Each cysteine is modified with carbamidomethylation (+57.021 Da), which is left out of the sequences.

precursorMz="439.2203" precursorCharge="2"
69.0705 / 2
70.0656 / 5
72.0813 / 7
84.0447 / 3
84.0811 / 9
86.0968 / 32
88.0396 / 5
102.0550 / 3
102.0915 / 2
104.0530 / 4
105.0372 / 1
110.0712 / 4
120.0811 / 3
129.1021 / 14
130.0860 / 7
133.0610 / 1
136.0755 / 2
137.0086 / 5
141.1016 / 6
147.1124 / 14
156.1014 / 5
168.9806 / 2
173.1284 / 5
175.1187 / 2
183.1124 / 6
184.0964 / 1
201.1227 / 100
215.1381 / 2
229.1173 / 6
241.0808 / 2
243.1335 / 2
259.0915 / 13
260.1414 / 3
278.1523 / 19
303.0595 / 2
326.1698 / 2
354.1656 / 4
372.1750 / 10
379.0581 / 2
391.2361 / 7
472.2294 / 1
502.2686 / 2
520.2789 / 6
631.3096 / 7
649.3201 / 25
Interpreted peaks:
201.12: a2
86.10: imm(L/I)
649.32: y5
278.15: y2
129.10: y1-H2O
147.11: y1
259.09: internal EE
372.18: internal IEE
84.08: imm(K-NH3)
391.24: y3
631.31: y5-H2O
130.09: y1-NH3
520.28: y4
229.12: b2
88.04: a1
354.17: internal IEE-H2O
104.05: imm(M)
102.06: imm(E)
84.04: imm(E-H2O)
260.14: y2-H2O
243.13: internal IE
502.27: y4-H2O
215.14: internal IE-CO
241.08: internal EE-H2O
Matches: {"DIEEIMK": "99%"}
Modifications: none | Elemental formula: C37H64N8O14S | Monoisotopic mass: 876.4263 Da | Mass error: -0.3 ppm | Intensity explained: 82% | Bonds covered: 5 of 6 | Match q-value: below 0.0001

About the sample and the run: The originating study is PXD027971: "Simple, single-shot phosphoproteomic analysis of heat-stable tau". The study's record names Macaca mulatta and Rattus norvegicus. Digestion protease: trypsin. The instrument was Q Exactive.